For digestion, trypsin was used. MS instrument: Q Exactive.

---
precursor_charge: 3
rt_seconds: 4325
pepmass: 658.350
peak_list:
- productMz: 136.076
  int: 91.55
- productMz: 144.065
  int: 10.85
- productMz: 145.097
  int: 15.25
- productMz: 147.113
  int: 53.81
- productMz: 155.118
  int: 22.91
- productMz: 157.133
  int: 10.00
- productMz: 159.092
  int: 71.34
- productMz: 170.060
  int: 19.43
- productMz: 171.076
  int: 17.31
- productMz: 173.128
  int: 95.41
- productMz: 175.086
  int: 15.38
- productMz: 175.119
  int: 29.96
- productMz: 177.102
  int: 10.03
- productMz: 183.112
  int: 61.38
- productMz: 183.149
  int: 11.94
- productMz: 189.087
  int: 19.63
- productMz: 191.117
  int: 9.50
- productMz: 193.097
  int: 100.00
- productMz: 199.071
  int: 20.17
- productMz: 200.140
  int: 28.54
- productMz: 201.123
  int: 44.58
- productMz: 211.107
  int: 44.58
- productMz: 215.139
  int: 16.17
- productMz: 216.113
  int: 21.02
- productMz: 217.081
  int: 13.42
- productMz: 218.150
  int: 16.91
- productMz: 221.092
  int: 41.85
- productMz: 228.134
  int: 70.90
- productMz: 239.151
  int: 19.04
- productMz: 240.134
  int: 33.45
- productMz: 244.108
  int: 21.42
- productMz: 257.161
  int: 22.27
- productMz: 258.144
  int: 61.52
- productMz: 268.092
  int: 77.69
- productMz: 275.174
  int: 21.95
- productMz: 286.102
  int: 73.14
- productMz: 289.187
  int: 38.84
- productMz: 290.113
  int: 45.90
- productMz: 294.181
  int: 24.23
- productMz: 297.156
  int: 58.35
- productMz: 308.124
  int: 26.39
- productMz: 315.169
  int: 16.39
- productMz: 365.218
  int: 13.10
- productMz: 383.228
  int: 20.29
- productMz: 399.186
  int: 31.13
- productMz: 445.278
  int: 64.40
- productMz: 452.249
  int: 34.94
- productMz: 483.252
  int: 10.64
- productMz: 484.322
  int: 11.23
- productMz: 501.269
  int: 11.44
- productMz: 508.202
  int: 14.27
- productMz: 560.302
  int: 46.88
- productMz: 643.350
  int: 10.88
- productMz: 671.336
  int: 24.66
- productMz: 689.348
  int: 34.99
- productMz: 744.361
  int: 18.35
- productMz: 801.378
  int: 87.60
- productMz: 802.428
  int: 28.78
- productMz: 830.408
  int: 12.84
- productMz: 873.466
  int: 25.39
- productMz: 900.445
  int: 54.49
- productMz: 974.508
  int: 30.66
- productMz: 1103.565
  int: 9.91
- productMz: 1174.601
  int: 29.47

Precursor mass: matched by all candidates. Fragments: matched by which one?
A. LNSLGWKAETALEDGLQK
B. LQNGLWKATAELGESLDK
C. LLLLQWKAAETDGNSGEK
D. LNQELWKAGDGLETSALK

Option A.

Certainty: high, 99%
Assigned peaks:
m/z 147.113: y1
m/z 159.092: immonium W
m/z 200.140: a2
m/z 211.107: b2-NH3
m/z 228.134: b2
m/z 257.161: y2-H2O
m/z 258.144: y2-NH3
m/z 275.174: y2
m/z 297.156: b3-H2O
m/z 315.169: b3
m/z 445.278: y4
m/z 560.302: y5
m/z 671.336: y6-H2O
m/z 689.348: y6
m/z 802.428: y7
m/z 873.466: y8
m/z 974.508: y9
m/z 1103.565: y10
m/z 1174.601: y11
Another precursor seems to contribute: DTSLVGYESAFK (2+), giving b2 217.081, y2 294.181, y3 365.218, y4 452.249, y6 744.361, y7 801.378, y8 900.445